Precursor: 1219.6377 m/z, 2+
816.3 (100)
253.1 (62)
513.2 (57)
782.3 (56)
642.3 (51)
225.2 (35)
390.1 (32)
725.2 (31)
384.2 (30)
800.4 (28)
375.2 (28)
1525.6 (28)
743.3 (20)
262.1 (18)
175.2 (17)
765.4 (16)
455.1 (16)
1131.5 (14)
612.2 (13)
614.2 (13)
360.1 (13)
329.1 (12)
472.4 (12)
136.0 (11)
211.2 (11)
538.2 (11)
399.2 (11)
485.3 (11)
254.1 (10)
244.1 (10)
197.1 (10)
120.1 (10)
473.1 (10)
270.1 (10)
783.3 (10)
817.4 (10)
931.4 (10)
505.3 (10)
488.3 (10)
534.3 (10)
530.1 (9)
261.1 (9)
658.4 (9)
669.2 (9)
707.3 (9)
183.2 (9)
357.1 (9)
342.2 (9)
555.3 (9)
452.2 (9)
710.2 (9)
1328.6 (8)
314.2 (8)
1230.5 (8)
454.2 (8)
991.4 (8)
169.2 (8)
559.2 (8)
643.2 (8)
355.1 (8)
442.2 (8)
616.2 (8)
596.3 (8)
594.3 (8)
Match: [Delta:H(2)C(2)]-LLMEETGIPVVVAEDPLTC[Carbamidomethyl]VAR
How sure: probable, 90%
Close rivals: none
Intensity explained: 56%
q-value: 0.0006
Measured neutral mass: 2437.261 Da
Interpreted peaks:
- y1, 175.2
- y4, 505.3
- y7, 816.3
- y8, 931.4
- y10, 1131.5
- y11, 1230.5
- y11^2, 616.2
- b2, 253.1
- b3, 384.2
- b4, 513.2
- b5, 642.3
- b6, 743.3
- b7, 800.4
- y4-17, 488.3
- b6-18, 725.2
- b7-18, 782.3
- a2, 225.2
- a4, 485.3
- a5, 614.2
- b5 isotope, 643.2
- b7-18 isotope, 783.3
- y7 isotope, 817.4

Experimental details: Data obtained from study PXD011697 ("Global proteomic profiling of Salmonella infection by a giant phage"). The sample comes from Salmonella phage SPN3US. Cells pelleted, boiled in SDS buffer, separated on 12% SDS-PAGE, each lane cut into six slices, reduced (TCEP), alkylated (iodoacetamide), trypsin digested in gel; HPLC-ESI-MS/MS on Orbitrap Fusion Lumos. Sample details: material: cells; medium: M9CA medium with glucose. The enzyme used for digestion was trypsin. The peptides were measured on Orbitrap Fusion Lumos. Expect fragment mass errors of up to 0.5 m/z.